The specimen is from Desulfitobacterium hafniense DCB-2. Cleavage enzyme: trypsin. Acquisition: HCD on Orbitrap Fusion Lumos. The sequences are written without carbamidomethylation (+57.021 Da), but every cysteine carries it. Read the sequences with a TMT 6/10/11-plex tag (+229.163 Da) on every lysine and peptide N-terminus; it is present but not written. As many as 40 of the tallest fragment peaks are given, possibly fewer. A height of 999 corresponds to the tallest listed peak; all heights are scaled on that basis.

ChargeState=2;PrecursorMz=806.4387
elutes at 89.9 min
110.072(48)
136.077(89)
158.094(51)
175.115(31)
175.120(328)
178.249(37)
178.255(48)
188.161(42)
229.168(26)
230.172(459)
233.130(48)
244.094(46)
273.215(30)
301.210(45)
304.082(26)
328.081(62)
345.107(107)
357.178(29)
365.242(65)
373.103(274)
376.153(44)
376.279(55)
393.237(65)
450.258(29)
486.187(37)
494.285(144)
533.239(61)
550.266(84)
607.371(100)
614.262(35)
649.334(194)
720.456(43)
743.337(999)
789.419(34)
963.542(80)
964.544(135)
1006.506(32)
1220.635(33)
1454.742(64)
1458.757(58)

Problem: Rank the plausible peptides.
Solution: YTIIQDVPYDR (99%)

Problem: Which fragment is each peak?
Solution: immonium Y 136.077, y_1-NH3 158.094, y_1 175.120, whole tag 230.172, int. IQD 357.178, a_1 365.242, int. PYD 376.153, b_1 393.237, b_2 494.285, y_4-NH3 533.239, y_4 550.266, b_3 607.371, y_5 649.334, b_4 720.456, b_6 963.542

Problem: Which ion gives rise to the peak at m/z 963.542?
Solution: The peak at m/z 963.542 is the ion b_6, which here means the first 6 residues (YTIIQD), charge 1+.

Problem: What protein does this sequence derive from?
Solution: Carbamoyltransferase (Dhaf_3636, B8FQW6), residues 135 to 145.